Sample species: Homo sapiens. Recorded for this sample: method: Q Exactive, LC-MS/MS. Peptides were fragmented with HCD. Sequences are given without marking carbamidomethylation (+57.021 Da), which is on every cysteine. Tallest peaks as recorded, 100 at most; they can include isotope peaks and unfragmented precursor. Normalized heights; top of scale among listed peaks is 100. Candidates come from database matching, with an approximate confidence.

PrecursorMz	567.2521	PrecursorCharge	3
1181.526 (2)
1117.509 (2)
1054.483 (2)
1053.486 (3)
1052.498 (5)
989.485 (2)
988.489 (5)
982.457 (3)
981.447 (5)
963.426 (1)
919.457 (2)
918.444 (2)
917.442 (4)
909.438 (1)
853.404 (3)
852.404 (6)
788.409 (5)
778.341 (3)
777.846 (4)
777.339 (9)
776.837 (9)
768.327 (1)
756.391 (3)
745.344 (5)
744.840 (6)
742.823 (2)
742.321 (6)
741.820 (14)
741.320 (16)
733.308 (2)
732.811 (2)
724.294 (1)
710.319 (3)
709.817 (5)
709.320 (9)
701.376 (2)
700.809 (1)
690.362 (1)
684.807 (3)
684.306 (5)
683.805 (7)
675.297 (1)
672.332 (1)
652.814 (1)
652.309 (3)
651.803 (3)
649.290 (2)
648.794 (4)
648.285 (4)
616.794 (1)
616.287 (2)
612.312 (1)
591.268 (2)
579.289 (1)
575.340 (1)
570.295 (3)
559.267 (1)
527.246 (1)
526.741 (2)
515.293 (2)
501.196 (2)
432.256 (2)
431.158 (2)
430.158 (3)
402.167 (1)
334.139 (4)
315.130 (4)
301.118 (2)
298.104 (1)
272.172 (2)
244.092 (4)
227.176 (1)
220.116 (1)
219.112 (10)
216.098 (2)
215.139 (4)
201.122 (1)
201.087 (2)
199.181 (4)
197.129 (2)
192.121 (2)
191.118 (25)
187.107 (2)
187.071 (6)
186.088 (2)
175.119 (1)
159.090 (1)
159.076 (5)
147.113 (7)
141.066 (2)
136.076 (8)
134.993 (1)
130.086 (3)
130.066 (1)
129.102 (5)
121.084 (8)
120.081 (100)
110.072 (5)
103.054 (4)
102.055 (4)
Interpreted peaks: y1 = 147.113, y3 = 432.256, y4 = 579.289, y6 = 852.404, y7 = 981.447, y8^2+ = 526.741, y9 = 1181.526, y9^2+ = 591.268, y10^2+ = 648.285, y11^2+ = 683.805, y12^2+ = 741.320, y13^2+ = 776.837, b2 = 219.112, b3 = 334.139, y1-18 = 129.102, y1-17 = 130.086, y2-17^2+ = 130.066, y4-64 = 515.293, y5-64 = 701.376, y6-64 = 788.409, y7-64 = 917.442, y7-18 = 963.426, y8-64 = 988.489, y9-64^2+ = 559.267, y10-64^2+ = 616.287, y11-64^2+ = 651.803, y11-17^2+ = 675.297, y12-64^2+ = 709.320, y12-17^2+ = 732.811, y13-64^2+ = 744.840, a2 = 191.118, internal AD-28 = 159.076, internal AN = 186.088, internal AD = 187.071, internal EA = 201.087, internal NE-28 = 216.098, internal NE = 244.092, internal ANE = 315.130, internal DANE = 430.158, immonium E = 102.055, immonium F = 120.081, immonium W = 159.090, immonium F isotope = 121.084, a2 isotope = 192.121, b2 isotope = 220.116, y8^2+ isotope = 527.246, y10-64^2+ isotope = 616.794, y11-64^2+ isotope = 652.309, y11-64^2+ 2nd isotope = 652.814, y11^2+ isotope = 684.306, y11^2+ 2nd isotope = 684.807, y12-64^2+ isotope = 709.817, y12-64^2+ 2nd isotope = 710.319, y12-17^2+ isotope = 733.308, y12^2+ isotope = 741.820, y12^2+ 2nd isotope = 742.321, y12^2+ 3rd isotope = 742.823, y13-64^2+ isotope = 745.344, y13^2+ isotope = 777.339, y13^2+ 2nd isotope = 777.846, y13^2+ 3rd isotope = 778.341, y6 isotope = 853.404, y7-64 isotope = 918.444, y7 isotope = 982.457, y8-64 isotope = 989.485
Proposed peptide: FADANEAESWM[Oxidation]REK
Assignment confidence: 99%
Alternatives: none in contention
Modified residues: oxidation on M11; Elemental formula: C72H106N20O26S; Calculated monoisotopic mass: 1698.7308 Da; Error: +2.2 ppm; Matched intensity: 83%; Backbone bonds with an ion: 11 of 13; Source protein: Spectrin alpha chain, non-erythrocytic 1 (SPTAN1, Q13813); Protein positions: 896-909; Organism: Homo sapiens; Neutral mass: 1698.734 Da; Residues whose order the peaks leave open: S9-W10, R12-E13